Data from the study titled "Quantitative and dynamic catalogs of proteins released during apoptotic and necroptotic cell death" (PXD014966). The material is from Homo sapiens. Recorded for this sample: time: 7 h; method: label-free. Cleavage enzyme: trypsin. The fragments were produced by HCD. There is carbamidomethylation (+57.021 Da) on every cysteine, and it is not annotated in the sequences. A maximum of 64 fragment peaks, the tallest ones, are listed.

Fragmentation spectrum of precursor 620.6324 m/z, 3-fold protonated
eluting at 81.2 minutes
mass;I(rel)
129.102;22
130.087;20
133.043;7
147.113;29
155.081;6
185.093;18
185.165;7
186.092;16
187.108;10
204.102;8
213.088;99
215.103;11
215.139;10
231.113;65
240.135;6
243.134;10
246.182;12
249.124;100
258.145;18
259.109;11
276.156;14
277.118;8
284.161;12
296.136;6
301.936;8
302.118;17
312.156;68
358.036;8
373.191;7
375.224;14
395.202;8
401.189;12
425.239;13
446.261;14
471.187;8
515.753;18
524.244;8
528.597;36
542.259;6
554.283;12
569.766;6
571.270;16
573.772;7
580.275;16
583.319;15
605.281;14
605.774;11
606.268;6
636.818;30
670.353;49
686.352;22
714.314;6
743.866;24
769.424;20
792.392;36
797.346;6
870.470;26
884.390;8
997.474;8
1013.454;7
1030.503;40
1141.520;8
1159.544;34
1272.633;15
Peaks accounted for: {"a2": 249.12, "int. PD": 213.09, "int. PDV": 312.16, "y6": 670.35, "y9": 1030.50, "y14^3+": 528.60, "y14^2+": 792.39, "y10": 1159.54, "y11^2+": 636.82, "y1": 147.11, "y8": 870.47, "y13^2+": 743.87, "y1-H2O": 129.10, "y12^2+": 686.35, "y1-NH3": 130.09, "y7": 769.42, "int. PD-CO": 185.09, "y2-H2O": 258.15, "y9^2+": 515.75, "y10-H2O^2+": 571.27, "y10^2+": 580.28, "y5": 583.32, "y11": 1272.63, "y4": 446.26, "y2": 276.16, "y3": 375.22, "int. PDVL": 425.24, "int. PDVLE": 554.28, "b2-H2O": 259.11, "int. DV": 215.10, "int. LE": 243.13, "int. LE-CO": 215.14, "int. VS": 187.11, "b2": 277.12, "int. VSHA": 395.20, "b4-H2O": 471.19, "immonium C(cam)": 133.04, "int. SHA": 296.14, "int. PDVLEC": 714.31}
Interpretation: EFPDVLECTVSHAVEK
Probability: 0.99
Mods: only the fixed ones
Formula: C81H126N20O28S
Theoretical neutral mass: 1858.8771 Da
Mass error: -0.9 ppm
Share of listed intensity explained: 77%
Bond coverage: 14 of 15
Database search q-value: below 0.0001